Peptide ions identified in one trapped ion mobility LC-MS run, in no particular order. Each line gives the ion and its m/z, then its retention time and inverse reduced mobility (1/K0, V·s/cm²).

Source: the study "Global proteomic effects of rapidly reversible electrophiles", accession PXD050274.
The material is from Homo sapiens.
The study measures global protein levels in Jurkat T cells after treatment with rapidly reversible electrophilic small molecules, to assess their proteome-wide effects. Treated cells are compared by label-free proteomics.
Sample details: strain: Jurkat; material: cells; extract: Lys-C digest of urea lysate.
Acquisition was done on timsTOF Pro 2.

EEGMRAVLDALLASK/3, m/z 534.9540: 45.2 min, 1/K0 0.790
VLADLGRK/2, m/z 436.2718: 19.2 min, 1/K0 0.795
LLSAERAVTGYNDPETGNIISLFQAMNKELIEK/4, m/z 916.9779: 49.6 min, 1/K0 1.092
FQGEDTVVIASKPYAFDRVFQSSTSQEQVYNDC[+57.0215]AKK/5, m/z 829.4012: 35.4 min, 1/K0 1.027
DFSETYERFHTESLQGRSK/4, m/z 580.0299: 27.1 min, 1/K0 0.815
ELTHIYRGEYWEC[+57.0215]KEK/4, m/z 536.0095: 24.3 min, 1/K0 0.808
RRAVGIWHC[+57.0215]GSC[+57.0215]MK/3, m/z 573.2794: 18.6 min, 1/K0 0.803
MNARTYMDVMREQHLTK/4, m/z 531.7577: 27.7 min, 1/K0 0.760
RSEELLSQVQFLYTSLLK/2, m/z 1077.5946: 50.2 min, 1/K0 1.228
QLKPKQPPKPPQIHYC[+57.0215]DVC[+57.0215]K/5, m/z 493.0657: 21.6 min, 1/K0 0.822
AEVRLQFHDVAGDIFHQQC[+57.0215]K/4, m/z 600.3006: 32.7 min, 1/K0 0.884
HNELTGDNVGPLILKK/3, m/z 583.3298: 28.5 min, 1/K0 0.865
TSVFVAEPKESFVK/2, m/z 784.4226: 29.3 min, 1/K0 1.091
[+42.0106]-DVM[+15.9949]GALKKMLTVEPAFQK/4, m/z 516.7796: 27.0 min, 1/K0 0.815
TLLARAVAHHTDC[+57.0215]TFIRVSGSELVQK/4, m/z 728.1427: 29.4 min, 1/K0 0.978
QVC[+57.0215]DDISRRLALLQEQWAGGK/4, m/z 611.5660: 40.8 min, 1/K0 0.813
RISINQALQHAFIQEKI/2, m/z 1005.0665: 36.1 min, 1/K0 1.178
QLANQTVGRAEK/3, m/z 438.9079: 15.3 min, 1/K0 0.726
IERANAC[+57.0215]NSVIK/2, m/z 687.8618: 17.5 min, 1/K0 0.945
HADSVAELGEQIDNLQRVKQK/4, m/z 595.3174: 30.3 min, 1/K0 0.846
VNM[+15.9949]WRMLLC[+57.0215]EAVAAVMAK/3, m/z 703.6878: 52.9 min, 1/K0 0.929
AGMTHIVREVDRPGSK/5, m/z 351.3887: 18.8 min, 1/K0 0.714
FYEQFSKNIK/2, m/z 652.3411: 25.3 min, 1/K0 0.984
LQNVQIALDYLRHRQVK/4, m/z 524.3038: 32.4 min, 1/K0 0.783
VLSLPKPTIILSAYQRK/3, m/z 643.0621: 37.2 min, 1/K0 0.966
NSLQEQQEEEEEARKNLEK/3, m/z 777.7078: 22.5 min, 1/K0 0.952
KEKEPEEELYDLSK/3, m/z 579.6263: 26.2 min, 1/K0 0.874
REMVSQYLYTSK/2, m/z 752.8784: 26.2 min, 1/K0 0.996
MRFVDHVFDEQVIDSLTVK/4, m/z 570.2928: 40.1 min, 1/K0 0.812
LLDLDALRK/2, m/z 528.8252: 31.6 min, 1/K0 0.862
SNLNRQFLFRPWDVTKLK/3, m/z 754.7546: 35.7 min, 1/K0 0.976
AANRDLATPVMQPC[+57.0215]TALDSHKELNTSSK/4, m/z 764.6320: 26.8 min, 1/K0 0.964
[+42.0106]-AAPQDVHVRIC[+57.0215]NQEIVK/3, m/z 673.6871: 28.8 min, 1/K0 0.899
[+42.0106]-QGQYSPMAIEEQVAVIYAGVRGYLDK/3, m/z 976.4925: 51.8 min, 1/K0 1.188
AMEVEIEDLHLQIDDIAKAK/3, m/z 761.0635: 39.8 min, 1/K0 0.984
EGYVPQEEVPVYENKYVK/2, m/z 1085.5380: 30.3 min, 1/K0 1.184
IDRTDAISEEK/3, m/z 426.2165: 17.0 min, 1/K0 0.705
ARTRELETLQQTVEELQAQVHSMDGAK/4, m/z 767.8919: 41.9 min, 1/K0 0.977
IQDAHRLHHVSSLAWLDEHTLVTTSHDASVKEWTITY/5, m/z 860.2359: 36.4 min, 1/K0 0.997
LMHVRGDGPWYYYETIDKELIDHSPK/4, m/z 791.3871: 39.4 min, 1/K0 0.972
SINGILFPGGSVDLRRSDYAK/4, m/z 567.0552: 35.1 min, 1/K0 0.848
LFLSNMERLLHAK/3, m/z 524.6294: 37.5 min, 1/K0 0.791
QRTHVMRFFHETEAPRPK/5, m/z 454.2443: 19.4 min, 1/K0 0.793
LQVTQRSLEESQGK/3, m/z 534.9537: 20.9 min, 1/K0 0.790
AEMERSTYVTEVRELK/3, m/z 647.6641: 25.4 min, 1/K0 0.918
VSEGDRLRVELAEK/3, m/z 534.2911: 24.1 min, 1/K0 0.839
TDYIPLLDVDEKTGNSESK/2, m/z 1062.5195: 35.8 min, 1/K0 1.233
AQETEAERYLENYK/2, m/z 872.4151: 28.1 min, 1/K0 1.107
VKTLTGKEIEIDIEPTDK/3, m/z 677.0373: 30.2 min, 1/K0 0.903
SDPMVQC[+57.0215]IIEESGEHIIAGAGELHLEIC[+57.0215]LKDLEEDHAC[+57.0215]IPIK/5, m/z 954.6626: 50.1 min, 1/K0 1.124
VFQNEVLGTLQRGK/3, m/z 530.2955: 30.4 min, 1/K0 0.833
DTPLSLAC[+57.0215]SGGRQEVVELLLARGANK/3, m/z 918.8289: 41.8 min, 1/K0 1.123
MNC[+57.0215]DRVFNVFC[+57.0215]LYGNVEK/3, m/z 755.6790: 40.9 min, 1/K0 0.983